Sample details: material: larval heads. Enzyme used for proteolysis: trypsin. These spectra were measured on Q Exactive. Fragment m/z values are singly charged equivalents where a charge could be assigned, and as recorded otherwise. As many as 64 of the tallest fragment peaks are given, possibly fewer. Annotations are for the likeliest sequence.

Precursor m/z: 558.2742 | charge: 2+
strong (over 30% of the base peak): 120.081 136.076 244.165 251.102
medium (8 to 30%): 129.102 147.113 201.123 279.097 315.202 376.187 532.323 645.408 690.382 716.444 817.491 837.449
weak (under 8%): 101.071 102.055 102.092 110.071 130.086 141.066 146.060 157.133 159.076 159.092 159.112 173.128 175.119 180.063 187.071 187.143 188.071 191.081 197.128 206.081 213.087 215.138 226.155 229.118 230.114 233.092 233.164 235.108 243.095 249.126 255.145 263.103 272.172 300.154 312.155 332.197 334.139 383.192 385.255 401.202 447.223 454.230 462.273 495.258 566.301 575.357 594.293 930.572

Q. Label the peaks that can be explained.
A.
- y1 +K, 147.113
- y2 +P, 244.165
- y3 +A, 315.202
- y4 +F, 462.273
- y5 +L, 575.357
- y6 +D, 690.382
- y7 +F, 837.449
- b2 +DY, 279.097
- y1-H2O, 129.102
- y1-NH3, 130.086
- y2-H2O, 226.155
- a2, 251.102
- internal-DL-CO, 201.123
- internal-DL, 229.118
- internal-FD-CO, 235.108
- internal-FD, 263.103
- internal-LFA, 332.197
- internal-FDL, 376.187
- internal-DLFA, 447.223
- imm. F, 120.081
- imm. Y, 136.076

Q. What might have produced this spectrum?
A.
  DYFDLFAPK (99%)

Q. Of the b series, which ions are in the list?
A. b2.

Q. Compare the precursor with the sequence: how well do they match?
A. Theory gives m/z 558.2740; the error is then +0.3 ppm.

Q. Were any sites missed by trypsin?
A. No missed sites.